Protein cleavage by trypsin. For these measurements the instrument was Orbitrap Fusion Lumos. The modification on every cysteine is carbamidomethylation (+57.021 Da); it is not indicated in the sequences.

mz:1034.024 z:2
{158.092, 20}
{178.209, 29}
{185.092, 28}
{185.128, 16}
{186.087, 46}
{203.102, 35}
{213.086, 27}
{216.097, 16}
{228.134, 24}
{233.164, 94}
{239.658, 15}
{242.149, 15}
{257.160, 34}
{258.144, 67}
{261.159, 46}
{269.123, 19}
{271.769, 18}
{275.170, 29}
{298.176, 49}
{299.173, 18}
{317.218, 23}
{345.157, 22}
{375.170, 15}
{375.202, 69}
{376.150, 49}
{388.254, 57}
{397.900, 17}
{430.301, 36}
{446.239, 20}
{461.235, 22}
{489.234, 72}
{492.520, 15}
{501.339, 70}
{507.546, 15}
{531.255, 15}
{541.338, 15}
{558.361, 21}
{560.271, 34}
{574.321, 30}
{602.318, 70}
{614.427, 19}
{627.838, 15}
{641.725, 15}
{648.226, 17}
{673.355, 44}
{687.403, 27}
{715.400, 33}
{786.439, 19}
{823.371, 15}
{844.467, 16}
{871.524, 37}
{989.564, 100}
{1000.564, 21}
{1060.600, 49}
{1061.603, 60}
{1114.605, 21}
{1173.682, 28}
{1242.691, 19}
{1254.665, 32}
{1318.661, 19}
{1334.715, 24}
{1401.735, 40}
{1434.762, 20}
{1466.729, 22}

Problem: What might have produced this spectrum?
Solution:
1) TTIASQFGM[Oxidation]NEALEQLGIK (confidence 99%)

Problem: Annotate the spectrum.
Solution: 317.218: y3; 430.301: y4; 558.361: y5; 687.403: y6; 871.524: y8; 1000.564: y9; 1114.605: y10; 1318.661: y12; 203.102: b2; 602.318: b6; 541.338: y5-17; 1254.665: y12-64; 1401.735: y13-64; 185.092: b2-18; 298.176: b3-18; 574.321: a6
Likely co-fragmented peptide: FINAGQTCIAPDYILIQK, charge 2, m/z 1033.04; its peaks: 261.159: b2; 275.170: y2; 375.202: b3; 388.254: y3; 446.239: b4; 501.339: y4; 989.564: y8; 1060.600: y9; 1173.682: y10; 1434.762: y12